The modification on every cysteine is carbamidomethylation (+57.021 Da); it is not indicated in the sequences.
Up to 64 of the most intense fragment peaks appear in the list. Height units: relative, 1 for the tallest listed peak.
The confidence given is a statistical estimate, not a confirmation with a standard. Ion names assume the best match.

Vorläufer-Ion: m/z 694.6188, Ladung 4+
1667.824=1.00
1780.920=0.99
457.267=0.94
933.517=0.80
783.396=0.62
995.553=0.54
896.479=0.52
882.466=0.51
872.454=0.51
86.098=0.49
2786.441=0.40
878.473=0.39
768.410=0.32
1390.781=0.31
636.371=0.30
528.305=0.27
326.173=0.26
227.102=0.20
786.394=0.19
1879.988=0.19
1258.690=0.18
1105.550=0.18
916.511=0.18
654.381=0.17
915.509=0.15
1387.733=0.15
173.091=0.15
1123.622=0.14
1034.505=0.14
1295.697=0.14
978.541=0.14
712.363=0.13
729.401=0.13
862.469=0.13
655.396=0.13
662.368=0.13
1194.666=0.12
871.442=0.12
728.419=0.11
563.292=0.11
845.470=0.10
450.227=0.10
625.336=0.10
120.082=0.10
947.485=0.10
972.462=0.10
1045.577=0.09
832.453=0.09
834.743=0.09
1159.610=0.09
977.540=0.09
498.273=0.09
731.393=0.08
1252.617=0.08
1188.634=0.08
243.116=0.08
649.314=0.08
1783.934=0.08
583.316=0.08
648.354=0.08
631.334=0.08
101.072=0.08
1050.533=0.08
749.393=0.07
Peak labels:
583.316,y5
712.363,y6 +E
783.396,y7 +A
882.466,y8 +V
498.273,y9^2 +L
1123.622,y10 +Q
1194.666,y11 +A
1295.697,y12 +T
648.354,y12^2
1667.824,y15 +DQE
1879.988,y17 +VL
654.381,b7
768.410,b8 +N
896.479,b9 +Q
995.553,b10 +V
1780.920,b17
1159.610,y21-H2O^2
636.371,b7-H2O
878.473,b9-H2O
977.540,b10-H2O
978.541,b10-NH3
173.091,internal-AT
86.098,immonium L/I
101.072,immonium Q
Peptide call: LGTPATINQVLDQETAQLVAEELGHK - 0.99
PTMs: none; Calculated mass: 2774.4450 Da; Precursor error: +0.4 ppm; Intensity explained: 50%; Bond coverage: 13 of 25; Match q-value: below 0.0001; From protein: Translation initiation factor IF-2 (infB, Q3KI84); Location: 287-312; Measured neutral mass: 2774.446 Da

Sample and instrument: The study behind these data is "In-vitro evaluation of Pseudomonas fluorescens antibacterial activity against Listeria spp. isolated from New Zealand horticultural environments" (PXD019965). Species of origin: Pseudomonas fluorescens. Sample conditions: material: cells; medium: BHI broth; time: 24 h growth; extract: whole-cell lysate, tryptic digest. Proteins were subjected to digestion with trypsin. Acquisition was done on TripleTOF 6600.